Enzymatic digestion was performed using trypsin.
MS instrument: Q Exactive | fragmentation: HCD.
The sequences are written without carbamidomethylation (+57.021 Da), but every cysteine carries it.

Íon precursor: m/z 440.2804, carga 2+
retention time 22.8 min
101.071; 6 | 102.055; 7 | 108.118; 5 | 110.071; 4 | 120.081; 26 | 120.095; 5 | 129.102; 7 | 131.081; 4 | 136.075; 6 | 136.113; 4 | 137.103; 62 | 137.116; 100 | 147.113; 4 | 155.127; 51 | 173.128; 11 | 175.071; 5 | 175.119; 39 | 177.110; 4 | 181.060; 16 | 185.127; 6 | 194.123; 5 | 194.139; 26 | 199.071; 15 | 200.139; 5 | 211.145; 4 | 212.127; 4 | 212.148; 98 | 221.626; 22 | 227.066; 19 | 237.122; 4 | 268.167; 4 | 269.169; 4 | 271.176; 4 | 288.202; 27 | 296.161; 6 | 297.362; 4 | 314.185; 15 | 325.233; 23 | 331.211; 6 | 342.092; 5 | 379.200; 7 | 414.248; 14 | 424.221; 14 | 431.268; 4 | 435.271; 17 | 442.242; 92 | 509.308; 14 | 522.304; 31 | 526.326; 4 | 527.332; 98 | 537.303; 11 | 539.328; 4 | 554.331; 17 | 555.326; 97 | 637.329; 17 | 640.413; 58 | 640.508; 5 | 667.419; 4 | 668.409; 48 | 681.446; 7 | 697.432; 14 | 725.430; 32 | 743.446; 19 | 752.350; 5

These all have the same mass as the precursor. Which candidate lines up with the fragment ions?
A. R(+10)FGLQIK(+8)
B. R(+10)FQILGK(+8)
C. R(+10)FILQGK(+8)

B

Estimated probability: 99%
Peak assignments: imm Q = 101.071, imm F = 120.081, y1-H2O = 137.116, y1 = 155.127, y2-H2O = 194.139, y4-NH3++ = 211.145, y2 = 212.148, b2 = 314.185, y3 = 325.233, a3 = 414.248, b3 = 442.242, a4 = 527.332, b4 = 555.326, a5 = 640.413, b5 = 668.409, a6 = 697.432, b6 = 725.430